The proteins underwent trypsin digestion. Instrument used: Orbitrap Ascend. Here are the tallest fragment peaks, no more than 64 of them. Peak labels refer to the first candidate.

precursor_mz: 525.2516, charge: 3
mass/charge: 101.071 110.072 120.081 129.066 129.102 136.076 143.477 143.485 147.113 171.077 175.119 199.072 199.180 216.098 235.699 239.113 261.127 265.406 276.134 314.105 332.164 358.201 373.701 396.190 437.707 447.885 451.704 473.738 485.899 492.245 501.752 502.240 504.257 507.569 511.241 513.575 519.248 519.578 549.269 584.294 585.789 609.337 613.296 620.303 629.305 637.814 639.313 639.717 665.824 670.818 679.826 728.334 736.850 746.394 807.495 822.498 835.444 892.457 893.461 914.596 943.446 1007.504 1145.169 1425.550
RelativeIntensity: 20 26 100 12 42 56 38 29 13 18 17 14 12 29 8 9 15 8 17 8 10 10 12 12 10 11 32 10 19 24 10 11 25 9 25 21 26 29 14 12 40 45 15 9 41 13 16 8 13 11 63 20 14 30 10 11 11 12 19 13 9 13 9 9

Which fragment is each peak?
- Imm-F, 120.08
- y11++, 679.83
- Imm-Y, 136.08
- y5, 609.34
- y10++, 629.31
- y9++, 585.79
- y6, 746.39
- b2, 216.10
- precursor-NH3+++, 519.58
- precursor-H2O+++, 519.25
- Imm-H, 110.07
- y8++, 504.26
- y12-NH3++, 728.33
- y7, 893.46
- y1, 175.12
- b2-NH3, 199.07
- y12++, 736.85
- y8, 1007.50
- y6++, 373.70
- y11-H2O++, 670.82
- y10-H2O++, 620.30

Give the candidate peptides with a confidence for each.
TNTSYNFHSFSIR (0.99)

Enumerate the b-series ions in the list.
b2.

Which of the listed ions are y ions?
y1, y5, y6, y7, y8, y9, y10, y11 and y12.

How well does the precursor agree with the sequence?
Theory gives m/z 525.2513; the error is then +0.5 ppm.

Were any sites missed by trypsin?
None.